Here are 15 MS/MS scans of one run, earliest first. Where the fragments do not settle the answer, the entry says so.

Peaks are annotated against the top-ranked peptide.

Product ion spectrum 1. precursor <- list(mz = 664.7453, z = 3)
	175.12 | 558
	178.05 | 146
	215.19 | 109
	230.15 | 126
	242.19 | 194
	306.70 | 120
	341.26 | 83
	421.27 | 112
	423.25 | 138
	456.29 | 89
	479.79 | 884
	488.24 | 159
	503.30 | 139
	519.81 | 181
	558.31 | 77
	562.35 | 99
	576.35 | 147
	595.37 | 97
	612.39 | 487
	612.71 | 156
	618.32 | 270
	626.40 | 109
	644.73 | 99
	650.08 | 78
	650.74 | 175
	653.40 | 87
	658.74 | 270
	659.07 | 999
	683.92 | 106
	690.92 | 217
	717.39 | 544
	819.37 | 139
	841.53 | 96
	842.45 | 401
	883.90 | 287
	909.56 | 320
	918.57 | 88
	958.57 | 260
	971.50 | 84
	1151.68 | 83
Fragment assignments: y1 175.12, internal TK 230.15, y5++ 306.70, b3 341.26, y7++ 421.27, b9++ 519.81, b10++ 576.35, y5-NH3 595.37, y5 612.39, b5 626.40, parent-H2O+++ 658.74, parent-NH3+++ 659.07, y12++ 683.92, b12++ 690.92, y7 841.53, b16++ 909.56
Ranked matches:
  KVLR(+14.02)DNIQGITKPAIRR - possible
  K(+14.02)VLRDNIQGITKPAIRR - possible
Same sequence; the site is what is uncertain.

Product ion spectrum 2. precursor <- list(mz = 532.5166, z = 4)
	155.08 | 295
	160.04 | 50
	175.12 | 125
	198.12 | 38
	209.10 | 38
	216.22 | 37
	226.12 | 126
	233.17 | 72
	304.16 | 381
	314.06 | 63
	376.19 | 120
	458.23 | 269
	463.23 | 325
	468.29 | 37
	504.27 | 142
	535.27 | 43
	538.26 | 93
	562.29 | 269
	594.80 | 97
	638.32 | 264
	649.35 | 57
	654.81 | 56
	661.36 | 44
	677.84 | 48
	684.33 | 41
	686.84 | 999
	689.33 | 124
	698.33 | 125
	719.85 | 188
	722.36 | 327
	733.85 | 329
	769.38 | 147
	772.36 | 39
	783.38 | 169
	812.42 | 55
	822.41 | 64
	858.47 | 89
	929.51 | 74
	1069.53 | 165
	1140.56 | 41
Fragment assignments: y1 175.12, y4 376.19, y5 463.23, y6 562.29, b15++ 654.81, y7 661.36, b16-H2O++ 689.33, b16++ 698.33, b17++ 733.85, b18++ 783.38
Ranked matches:
  GRGGGGGGFR(+14.02)GFSSGSAVVSGGSR - possible
  GR(+14.02)GGGGGGFRGFSSGSAVVSGGSR - possible
Same sequence; the site is what is uncertain.
Source protein: Keratin, type II cytoskeletal 2 epidermal (KRT2, P35908)
Location: 11-34

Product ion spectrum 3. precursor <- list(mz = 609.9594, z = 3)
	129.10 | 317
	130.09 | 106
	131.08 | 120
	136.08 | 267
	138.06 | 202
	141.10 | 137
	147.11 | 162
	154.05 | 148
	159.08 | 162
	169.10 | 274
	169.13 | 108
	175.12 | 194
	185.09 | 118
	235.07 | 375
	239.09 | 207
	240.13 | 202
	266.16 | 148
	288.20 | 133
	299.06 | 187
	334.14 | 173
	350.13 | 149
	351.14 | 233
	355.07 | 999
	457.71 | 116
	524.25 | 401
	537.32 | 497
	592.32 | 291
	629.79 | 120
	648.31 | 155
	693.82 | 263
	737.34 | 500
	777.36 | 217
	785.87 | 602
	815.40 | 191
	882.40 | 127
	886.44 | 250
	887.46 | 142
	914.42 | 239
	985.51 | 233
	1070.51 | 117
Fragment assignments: a2 131.08, b2 159.08, y1 175.12, b3-H2O 240.13, y2 288.20, y7++ 457.71, y15+++ 524.25, y11++ 629.79, y5 648.31, y13++ 693.82, y14++ 737.34, y6 777.36, y15++ 785.87, y7 914.42, y9 1070.51
Ranked matches:
  ASVPSGASTGVHEAC(+57.02)ELR - confident
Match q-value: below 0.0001
Source protein: phosphopyruvate hydratase (Esi_0100_0065, D8LCB2)
Location: 76-93
Order not shown by the fragments: A1-S2, G6-A7, S8-T9, G10-V11, A14-E16

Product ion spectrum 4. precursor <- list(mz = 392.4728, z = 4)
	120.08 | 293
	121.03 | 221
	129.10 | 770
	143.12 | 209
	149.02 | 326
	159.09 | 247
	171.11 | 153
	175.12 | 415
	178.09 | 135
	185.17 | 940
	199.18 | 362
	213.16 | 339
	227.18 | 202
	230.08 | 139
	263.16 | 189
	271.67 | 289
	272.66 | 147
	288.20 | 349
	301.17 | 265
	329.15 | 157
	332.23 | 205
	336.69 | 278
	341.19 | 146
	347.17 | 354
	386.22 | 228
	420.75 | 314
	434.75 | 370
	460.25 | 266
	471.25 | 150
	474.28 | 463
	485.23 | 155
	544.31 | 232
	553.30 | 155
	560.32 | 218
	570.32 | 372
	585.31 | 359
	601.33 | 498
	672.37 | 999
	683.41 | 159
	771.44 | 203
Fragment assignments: imm(W) 159.09, y1 175.12, y2 288.20, b7++ 434.75, y3 474.28, y4-NH3 585.31
Ranked matches:
  MKQNRPIPQWIR - probable
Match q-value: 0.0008
Source protein: 60S ribosomal protein L39 (Esi_0077_0072, D8LSX1)
Location: 17-28
Order not shown by the fragments: M1-I7, P8-Q9

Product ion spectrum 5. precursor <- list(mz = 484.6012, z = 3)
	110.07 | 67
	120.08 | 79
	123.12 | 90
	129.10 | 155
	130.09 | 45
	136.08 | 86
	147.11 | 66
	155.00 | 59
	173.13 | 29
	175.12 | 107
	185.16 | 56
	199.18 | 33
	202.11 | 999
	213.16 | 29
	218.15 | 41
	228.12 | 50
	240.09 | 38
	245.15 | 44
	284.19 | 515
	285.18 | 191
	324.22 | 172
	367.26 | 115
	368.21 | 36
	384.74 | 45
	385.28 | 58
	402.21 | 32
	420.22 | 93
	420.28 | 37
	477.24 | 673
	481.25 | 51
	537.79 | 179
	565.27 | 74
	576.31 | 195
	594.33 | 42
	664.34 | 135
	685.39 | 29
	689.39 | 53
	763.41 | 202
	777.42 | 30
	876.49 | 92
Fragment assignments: imm(H) 110.07, y1 175.12, y4-H2O 402.21, y4 420.22, y5 477.24, b5 565.27, y6 576.31, b6 664.34, y7 689.39, b7 763.41, b8 876.49
Ranked matches:
  GQIHEVVLVGGSTR - probable
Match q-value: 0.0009
Source protein: Molecular chaperones HSP70/HSC70, HSP70 superfamily (HSP, D8LI58)
Location: 379-392
Order not shown by the fragments: G1-E5, G11-T13

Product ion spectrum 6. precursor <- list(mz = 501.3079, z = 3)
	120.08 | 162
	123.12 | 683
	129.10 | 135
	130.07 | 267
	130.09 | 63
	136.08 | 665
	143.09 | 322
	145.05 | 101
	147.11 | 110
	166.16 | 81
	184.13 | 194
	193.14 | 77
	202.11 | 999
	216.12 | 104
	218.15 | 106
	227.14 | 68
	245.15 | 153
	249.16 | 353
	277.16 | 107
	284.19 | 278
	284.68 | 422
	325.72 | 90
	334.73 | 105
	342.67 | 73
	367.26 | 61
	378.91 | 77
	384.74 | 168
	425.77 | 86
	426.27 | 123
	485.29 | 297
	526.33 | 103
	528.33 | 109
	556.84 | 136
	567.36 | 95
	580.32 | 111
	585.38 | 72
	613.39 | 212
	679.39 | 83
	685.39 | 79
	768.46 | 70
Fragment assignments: y1-H2O 129.10, y1-NH3 130.09, imm(Y) 136.08, y1 147.11, y2 218.15, a2 249.16, b2 277.16, y8-NH3++ 425.77, y10++ 528.33, y11++ 556.84, y12++ 613.39
Ranked matches:
  YLLGTSLARPVIAK - probable
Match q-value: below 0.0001
Source protein: Argininosuccinate synthase (ASS, D8LD12)
Location: 99-112
Order not shown by the fragments: Y1-L2, T5-I12

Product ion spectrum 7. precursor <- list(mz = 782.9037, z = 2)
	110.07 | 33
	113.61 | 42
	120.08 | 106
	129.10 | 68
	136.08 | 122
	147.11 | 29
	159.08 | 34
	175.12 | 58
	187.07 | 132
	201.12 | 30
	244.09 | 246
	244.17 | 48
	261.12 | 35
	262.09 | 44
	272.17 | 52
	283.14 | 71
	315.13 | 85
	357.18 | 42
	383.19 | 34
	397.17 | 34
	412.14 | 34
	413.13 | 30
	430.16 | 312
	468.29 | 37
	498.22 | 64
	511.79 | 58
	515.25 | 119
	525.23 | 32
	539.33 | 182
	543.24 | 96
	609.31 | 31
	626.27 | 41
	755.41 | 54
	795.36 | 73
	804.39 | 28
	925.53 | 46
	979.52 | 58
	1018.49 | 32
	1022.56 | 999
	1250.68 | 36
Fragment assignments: a2 159.08, y1 175.12, b2 187.07, internal QD 244.09, y2 272.17, b3 315.13, internal QDI 357.18, internal DIPG 383.19, b4-NH3 413.13, b4 430.16, y4 468.29, y10++ 511.79, a5 515.25, b5-H2O 525.23, y5 539.33, b5 543.24, y7 755.41, y10 1022.56, y12 1250.68
Ranked matches:
  GEQDIPGLTDAPVPR - confident
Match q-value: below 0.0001
Source protein: 40S ribosomal protein S6 (Esi_0861_0003, D7G827)
Location: 117-131
Order not shown by the fragments: G1-E2, P6-L8, T9-D10, P12-V13

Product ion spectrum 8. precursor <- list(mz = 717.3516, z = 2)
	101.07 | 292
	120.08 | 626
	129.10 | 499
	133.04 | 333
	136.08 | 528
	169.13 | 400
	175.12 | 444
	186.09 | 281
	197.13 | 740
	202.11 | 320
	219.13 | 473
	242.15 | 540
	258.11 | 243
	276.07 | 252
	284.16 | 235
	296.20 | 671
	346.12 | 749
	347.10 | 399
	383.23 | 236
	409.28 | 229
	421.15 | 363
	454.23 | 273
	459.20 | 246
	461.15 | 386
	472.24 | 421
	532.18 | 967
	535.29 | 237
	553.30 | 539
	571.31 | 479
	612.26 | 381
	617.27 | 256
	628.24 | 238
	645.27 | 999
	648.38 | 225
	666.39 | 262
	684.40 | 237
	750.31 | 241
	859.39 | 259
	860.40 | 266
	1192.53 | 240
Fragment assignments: imm(Q) 101.07, imm(C(cam)) 133.04, y2 219.13, b3-H2O 258.11, b5-H2O 454.23, b5 472.24, b6-H2O 553.30, b6 571.31, b7-H2O 666.39, b7 684.40, y7 750.31
Ranked matches:
  TSSPVVIADC(+57.02)GQIS - probable
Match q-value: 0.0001
Source protein: Peptidyl-prolyl cis-trans isomerase (Esi_0014_0052, D8LET8)
Location: 159-172
Order not shown by the fragments: T1-V5, A8-Q12, I13-S14

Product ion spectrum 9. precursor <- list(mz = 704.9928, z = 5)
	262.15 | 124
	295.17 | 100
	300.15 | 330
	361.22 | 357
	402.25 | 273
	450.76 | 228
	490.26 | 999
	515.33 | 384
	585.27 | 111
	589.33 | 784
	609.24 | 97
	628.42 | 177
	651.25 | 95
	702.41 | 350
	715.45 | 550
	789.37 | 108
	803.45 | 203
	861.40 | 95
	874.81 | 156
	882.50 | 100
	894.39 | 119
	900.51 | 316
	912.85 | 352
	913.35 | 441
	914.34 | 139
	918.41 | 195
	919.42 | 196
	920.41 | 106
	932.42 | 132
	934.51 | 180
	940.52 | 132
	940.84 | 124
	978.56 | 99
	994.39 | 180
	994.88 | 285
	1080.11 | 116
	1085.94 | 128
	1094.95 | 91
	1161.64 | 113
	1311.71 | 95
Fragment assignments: y2 262.15, y5++ 295.17, b3 300.15, y3 361.22, y8++ 450.76, y4 490.26, y5 589.33, y6 702.41, y8-H2O 882.50, y8 900.51, b25+++ 940.52
Ranked matches:
  LGEYGFQNALIVRYTRKVPQVSTPTLVEVSR - probable
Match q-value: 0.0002
Source protein: Albumin (ALB, P02769)
Location: 421-451
Order not shown by the fragments: L1-E3, Y4-T23, P24-T25, S30-R31

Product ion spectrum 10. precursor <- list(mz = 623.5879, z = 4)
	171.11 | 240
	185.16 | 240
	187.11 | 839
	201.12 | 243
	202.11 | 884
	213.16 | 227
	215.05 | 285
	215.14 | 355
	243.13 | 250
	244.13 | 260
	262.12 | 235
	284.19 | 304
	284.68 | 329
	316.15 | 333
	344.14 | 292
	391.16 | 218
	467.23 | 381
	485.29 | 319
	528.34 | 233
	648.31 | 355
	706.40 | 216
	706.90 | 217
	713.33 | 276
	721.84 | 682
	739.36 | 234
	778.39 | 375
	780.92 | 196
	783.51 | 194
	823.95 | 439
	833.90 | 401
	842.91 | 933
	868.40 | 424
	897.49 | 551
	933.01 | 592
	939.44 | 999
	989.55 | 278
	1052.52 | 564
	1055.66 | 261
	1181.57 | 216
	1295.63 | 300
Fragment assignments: b2 171.11, y2-NH3 187.11, y16++ 823.95, y17++ 897.49, y18++ 933.01, y19++ 989.55
Ranked matches:
  AVDDILAFSAGETIKKGETEIVGK - possible

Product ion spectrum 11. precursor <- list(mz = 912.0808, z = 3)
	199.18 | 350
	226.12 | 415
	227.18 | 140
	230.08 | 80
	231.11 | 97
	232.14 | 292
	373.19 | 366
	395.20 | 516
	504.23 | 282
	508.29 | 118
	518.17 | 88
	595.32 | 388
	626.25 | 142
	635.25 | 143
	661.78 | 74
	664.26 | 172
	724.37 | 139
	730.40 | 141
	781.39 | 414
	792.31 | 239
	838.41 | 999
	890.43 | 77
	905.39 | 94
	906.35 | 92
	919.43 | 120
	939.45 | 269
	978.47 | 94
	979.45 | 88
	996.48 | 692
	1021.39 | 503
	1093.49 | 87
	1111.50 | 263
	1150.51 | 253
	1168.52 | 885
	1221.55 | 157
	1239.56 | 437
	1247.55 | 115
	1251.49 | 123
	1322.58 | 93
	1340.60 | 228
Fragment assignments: a2 199.18, internal PQ 226.12, b2 227.18, internal GGD 230.08, y2 232.14, internal PQF 373.19, y3 395.20, internal PQFM 504.23, y4 508.29, y5 595.32, internal PQFMC(+57.02) 664.26, y6 724.37, b6 730.40, y7 781.39, internal PQFMC(+57.02)Q 792.31, y8 838.41, b7 890.43, y9 939.45, y10-H2O 978.47, y10-NH3 979.45, y10 996.48, y11-H2O 1093.49, y11 1111.50, y12-H2O 1150.51, y12 1168.52, y13-H2O 1221.55, y13 1239.56, b11 1247.55, y14 1340.60
Ranked matches:
  IIPQFMC(+57.02)QGGDFTAGDGTGGESIYGR - confident
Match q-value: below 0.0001
Source protein: Peptidyl-prolyl cis-trans isomerase (Esi_0107_0076, D7FHE4)
Location: 72-97
Order not shown by the fragments: P3-M6, Q8-D11, G25-R26

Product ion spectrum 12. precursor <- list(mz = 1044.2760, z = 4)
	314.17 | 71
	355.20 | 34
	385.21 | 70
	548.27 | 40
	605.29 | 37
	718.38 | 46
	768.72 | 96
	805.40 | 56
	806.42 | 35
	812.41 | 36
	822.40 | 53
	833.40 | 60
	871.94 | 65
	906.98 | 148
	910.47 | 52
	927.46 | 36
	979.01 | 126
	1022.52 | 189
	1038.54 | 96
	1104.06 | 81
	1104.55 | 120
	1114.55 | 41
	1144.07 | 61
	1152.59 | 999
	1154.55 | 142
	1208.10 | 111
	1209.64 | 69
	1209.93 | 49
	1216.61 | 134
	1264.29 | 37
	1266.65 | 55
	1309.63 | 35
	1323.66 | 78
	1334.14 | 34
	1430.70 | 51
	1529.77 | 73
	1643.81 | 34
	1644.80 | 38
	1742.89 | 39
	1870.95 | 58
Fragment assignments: b3 314.17, internal PEK 355.20, b4 385.21, b5 548.27, b6 605.29, b7 718.38, y21+++ 768.72, b15++ 822.40, b8 833.40, b16++ 871.94, y16++ 906.98, b17-NH3++ 927.46, y18++ 979.01, y19++ 1022.52, y20++ 1104.06, y20++ isotope 1104.55, y30+++ 1114.55, y21-NH3++ 1144.07, y21++ 1152.59, y22-NH3++ 1208.10, y22++ 1216.61, b13 1430.70, b14 1529.77, b15 1643.81, b16 1742.89, b17 1870.95
Ranked matches:
  ALEAYGLDPEKWGVNVQPYSGSPANFAAYTALLRPHDR - probable
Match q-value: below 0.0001
Source protein: Serine hydroxymethyltransferase (SHMT2, D8LFD6)
Location: 90-127
Order not shown by the fragments: A1-E3, P9-G13, G21-S22, P23-R38

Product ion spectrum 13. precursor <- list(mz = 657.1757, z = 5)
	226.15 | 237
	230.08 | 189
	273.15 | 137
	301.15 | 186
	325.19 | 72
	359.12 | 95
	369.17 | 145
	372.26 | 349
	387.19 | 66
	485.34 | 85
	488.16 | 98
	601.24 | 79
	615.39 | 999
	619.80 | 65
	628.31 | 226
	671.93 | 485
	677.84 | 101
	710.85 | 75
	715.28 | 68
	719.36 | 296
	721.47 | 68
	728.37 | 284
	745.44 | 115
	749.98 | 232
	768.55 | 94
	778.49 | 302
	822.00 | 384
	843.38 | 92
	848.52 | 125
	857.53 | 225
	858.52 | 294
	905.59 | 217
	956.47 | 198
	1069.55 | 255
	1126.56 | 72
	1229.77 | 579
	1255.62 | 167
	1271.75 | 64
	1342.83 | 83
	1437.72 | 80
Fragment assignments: internal PK 226.15, b2 230.08, internal SGGV 301.15, internal LPN 325.19, b3 359.12, y3 372.26, internal GEVT 387.19, y4 485.34, b4 488.16, b5 601.24, y11++ 615.39, b11-NH3++ 619.80, b11++ 628.31, y12++ 671.93, b12++ 677.84, b6 715.28, b13-H2O++ 719.36, y13++ 721.47, b13++ 728.37, y14++ 749.98, y15++ 778.49, y16++ 822.00, b7 843.38, y17-H2O++ 848.52, y17++ 857.53, y8 905.59, b8 956.47, b9 1069.55, b10 1126.56, y11 1229.77, b11 1255.62, b13-H2O 1437.72
Ranked matches:
  NDEELNKLLGEVTIASGGVLPNIHAVLLPKK - confident
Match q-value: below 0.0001
Order not shown by the fragments: N1-D2, P21-I23, H24-L27, P29-K31

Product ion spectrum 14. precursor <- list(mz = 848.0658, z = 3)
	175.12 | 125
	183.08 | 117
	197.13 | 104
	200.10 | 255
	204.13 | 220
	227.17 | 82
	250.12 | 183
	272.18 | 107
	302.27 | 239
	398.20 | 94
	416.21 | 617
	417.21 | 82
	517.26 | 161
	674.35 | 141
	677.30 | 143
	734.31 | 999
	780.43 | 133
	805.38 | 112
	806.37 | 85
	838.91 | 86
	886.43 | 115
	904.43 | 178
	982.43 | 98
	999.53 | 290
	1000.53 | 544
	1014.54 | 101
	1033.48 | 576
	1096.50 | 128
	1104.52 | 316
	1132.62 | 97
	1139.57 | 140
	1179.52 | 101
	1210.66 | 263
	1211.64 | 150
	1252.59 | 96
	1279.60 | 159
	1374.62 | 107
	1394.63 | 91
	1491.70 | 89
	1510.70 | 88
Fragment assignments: b2-NH3 183.08, b2 200.10, y2 204.13, y4-H2O 398.20, y4 416.21, y5 517.26, y6 677.30, y7 734.31, b9 805.38, b10-H2O 886.43, y9 1033.48, y10 1104.52, b14 1252.59, b16-H2O 1491.70
Ranked matches:
  AQFGTTAAGVFGSGWAWLGC(+57.02)TPDGK - probable
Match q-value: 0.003
Source protein: Superoxide dismutase [Fe] (MSD, D7G8P0)
Location: 199-223
Order not shown by the fragments: A1-Q2, F3-G9, V10-G14, W17-L18, P22-D23, G24-K25

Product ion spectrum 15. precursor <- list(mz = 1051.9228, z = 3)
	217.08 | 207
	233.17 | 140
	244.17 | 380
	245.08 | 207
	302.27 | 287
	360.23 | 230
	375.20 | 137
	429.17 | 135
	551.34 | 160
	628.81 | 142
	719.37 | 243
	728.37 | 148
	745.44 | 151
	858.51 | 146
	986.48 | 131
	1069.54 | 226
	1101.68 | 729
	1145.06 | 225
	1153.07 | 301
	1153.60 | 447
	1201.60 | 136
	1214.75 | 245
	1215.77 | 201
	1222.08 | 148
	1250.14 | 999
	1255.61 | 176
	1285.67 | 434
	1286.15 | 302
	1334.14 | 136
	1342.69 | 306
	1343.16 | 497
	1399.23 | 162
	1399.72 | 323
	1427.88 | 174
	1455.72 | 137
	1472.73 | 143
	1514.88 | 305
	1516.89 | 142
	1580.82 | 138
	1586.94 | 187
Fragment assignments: y2 244.17, y10++ 551.34, b13-H2O++ 719.37, b13++ 728.37, b9 1069.54, y10 1101.68, y11 1214.75, b11 1255.61, b27++ 1399.23, y14 1427.88, b13 1455.72, y15 1514.88
Ranked matches:
  NDEELNKLLGEVTIASGGVLPNIHAVLLPK - probable
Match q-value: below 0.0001
Order not shown by the fragments: N1-L9, G10-E11, V12-T13, I14-A15, G17-V19, P21-L27, P29-K30

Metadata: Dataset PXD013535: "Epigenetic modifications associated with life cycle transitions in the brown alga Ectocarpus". The analysed material came from Ectocarpus siliculosus. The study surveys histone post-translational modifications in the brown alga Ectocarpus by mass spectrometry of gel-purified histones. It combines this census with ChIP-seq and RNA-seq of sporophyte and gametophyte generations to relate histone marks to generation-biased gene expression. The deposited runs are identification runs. Sample conditions: strain: Ec32; material: histones from isolated nuclei; extract: acid-extracted histones, SDS-PAGE gel band, protease digest. Proteolysis was carried out with trypsin. Instrument = Q Exactive HF-X; fragmentation = HCD.